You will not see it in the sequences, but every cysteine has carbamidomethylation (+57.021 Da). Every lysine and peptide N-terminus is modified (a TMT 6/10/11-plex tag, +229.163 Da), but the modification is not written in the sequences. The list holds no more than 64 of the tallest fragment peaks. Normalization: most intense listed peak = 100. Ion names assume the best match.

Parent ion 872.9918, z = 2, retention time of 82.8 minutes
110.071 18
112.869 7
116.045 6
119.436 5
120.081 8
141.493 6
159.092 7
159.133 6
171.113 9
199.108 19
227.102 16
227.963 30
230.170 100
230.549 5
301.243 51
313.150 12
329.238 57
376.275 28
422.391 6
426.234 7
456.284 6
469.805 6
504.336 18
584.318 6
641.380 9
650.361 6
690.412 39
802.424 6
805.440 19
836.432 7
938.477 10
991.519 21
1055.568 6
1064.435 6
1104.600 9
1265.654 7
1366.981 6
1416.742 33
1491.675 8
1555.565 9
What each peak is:
376.275	y1
504.336	y2
690.412	y3
805.440	y4
991.519	y5
1104.600	y6
1416.742	y9
329.238	b1
641.380	b4
1055.568	b7
301.243	a1
171.113	internal-PT-CO
199.108	internal-PT
313.150	internal-PTN
426.234	internal-PTNL
159.092	imm. W
230.170	cleaved tag
Match: VPTNLWDWQK
Match probability: 0.99
Also possible: none found
Modified residues: only the fixed ones
Elemental formula: C77[13C]8H127N17[15N]2O20
Intensity explained: 69%
Protein match: Ribonucleoside-diphosphate reductase large subunit (RnrL, P48591)
Location: 585-594
Neutral mass: 1743.969 Da

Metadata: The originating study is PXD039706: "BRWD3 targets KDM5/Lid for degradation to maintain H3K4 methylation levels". In terms of species, the sample is from Drosophila melanogaster. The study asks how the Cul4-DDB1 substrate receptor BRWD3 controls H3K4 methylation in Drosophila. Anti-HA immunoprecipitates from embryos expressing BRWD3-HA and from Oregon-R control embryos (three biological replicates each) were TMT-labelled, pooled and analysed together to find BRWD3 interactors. Experimental condition: material: embryos; time: 18-24 h after egg laying; extract: anti-HA immunoprecipitation; mixed conditions: BRWD3-HA IP and Oregon-R control IP, 3 replicates each. enzyme=trypsin. Acquisition: HCD on Orbitrap Fusion.